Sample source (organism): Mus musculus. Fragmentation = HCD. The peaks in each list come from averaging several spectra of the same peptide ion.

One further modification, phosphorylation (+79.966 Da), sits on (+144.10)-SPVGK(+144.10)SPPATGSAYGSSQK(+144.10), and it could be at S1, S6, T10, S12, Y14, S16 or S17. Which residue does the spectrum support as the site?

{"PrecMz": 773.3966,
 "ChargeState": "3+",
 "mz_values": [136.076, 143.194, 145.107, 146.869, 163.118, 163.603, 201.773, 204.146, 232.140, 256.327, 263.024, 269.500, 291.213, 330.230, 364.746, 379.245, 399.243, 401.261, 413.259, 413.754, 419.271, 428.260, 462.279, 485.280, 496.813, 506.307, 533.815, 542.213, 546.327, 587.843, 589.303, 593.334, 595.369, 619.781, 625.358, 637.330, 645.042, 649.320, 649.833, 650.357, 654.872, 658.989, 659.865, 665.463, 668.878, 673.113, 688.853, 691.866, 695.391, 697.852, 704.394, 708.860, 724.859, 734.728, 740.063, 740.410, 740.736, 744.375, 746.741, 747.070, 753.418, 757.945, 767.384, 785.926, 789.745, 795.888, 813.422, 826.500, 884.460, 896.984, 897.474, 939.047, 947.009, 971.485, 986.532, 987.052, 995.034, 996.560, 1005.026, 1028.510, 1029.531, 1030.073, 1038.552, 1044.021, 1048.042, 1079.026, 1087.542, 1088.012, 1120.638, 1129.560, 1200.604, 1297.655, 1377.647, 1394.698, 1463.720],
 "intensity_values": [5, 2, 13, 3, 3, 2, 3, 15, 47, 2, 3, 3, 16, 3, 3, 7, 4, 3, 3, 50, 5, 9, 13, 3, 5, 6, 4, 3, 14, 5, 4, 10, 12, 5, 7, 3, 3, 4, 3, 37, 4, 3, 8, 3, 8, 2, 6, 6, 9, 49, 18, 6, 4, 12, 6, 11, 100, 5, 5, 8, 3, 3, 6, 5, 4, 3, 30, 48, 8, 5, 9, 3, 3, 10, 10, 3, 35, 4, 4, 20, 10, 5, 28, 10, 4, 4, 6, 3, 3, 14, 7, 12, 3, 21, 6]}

What is seen for y13++ at 697.852, y10+ at 1129.560 and y13+ at 1394.698 fits S6 and does not fit T10. Supporting ion data: b1+ at 232.140, b3+ at 428.260 and y18++ at 1044.021. Fit: S6, not S1. y13++ at 697.852, y9+ at 1028.510 and y13+ at 1394.698 can be explained by S6 but not by S12. The modification is located at S6, i.e. (+144.10)-SPVGK(+144.10)S(+79.97)PPATGSAYGSSQK(+144.10).

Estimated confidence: 99%
Ions assigned:
* 136.08 = Y immonium
* 145.11 = intact tag
* 204.15 = a1+
* 232.14 = b1+
* 291.21 = y1+
* 330.23 = int. GK(+144.10)
* 379.25 = b5++
* 401.26 = y2-H2O+
* 413.75 = b6-H3PO4++
* 419.27 = y2+
* 428.26 = b3+
* 462.28 = b7-H3PO4++
* 485.28 = b4+
* 506.31 = y3+
* 546.33 = b9-H3PO4++
* 593.33 = y4+
* 625.36 = b11-H3PO4++
* 637.33 = b10-NH3++
* 649.32 = y12++
* 650.36 = y5+
* 668.88 = b12-H3PO4++
* 688.85 = y13-H2O++
* 697.85 = y13++
* 704.39 = b13-H3PO4++
* 708.86 = b12-H2O++
* 740.74 = precursor-H3PO4+++
* 744.38 = b13-H2O++
* 767.38 = precursor-H2O+++
* 785.93 = b14-H3PO4++
* 813.42 = y6+
* 826.50 = b6-H3PO4+
* 884.46 = y7+
* 896.98 = y16-H3PO4++
* 897.47 = y16-H3PO4++ isotope
* 971.49 = y8+
* 995.03 = y18-H3PO4++
* 1028.51 = y9+
* 1044.02 = y18++
* 1129.56 = y10+
* 1200.60 = y11+
* 1297.66 = y12+
* 1377.65 = y13-NH3+
* 1394.70 = y13+
* 1463.72 = y14-H3PO4+